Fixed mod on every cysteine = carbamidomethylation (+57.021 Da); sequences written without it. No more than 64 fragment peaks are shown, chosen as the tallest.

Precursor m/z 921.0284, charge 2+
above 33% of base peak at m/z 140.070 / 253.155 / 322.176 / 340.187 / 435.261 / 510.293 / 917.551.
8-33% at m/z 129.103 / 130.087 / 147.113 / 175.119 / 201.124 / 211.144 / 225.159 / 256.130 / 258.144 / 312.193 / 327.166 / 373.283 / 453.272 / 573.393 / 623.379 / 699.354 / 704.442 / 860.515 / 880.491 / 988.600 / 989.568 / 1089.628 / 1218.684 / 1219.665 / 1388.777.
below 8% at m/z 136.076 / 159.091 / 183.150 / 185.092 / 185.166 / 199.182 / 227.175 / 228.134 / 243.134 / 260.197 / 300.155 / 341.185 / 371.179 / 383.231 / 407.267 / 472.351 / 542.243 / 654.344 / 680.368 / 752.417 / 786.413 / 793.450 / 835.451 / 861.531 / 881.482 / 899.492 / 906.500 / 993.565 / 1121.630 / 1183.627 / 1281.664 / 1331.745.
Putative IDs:
  (ac)-PLSLGIETAGGVMTVLIK [99%]
PTMs: acetylation on the N-terminus
Theoretical neutral mass: 1840.0380 Da
Error: +2.3 ppm
Share of listed intensity explained: 78%
From protein: Heat shock cognate 71 kDa protein (HSPA8, P11142)
Protein positions: 398-415
Taxon: Homo sapiens
Precursor neutral mass: 1840.042 Da
Residues the ladder does not order: G11-V12
Fragment assignments:
| m/z | ion |
|---|---|
| 129.103 | y1-H2O |
| 130.087 | y1-NH3 |
| 140.070 | b1 |
| 147.113 | y1 |
| 199.182 | internal LI-CO |
| 201.124 | internal LS |
| 225.159 | a2 |
| 227.175 | internal LI |
| 243.134 | internal IE |
| 253.155 | b2 |
| 258.144 | internal SLG |
| 260.197 | y2 |
| 300.155 | internal GIE |
| 312.193 | a3 |
| 322.176 | b3-H2O |
| 340.187 | b3 |
| 373.283 | y3 |
| 435.261 | b4-H2O |
| 453.272 | b4 |
| 472.351 | y4 |
| 510.293 | b5 |
| 573.393 | y5 |
| 623.379 | b6 |
| 704.442 | y6 |
| 752.417 | b7 |
| 835.451 | b8-H2O |
| 860.515 | y8 |
| 906.500 | b9-H2O |
| 917.551 | y9 |
| 988.600 | y10 |
| 1089.628 | y11 |
| 1218.684 | y12 |
| 1331.745 | y13 |
| 1388.777 | y14 |

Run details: Species of origin: Homo sapiens. Sample conditions: material: cell line; strain: HEYA8. MS2 fragmentation method: HCD.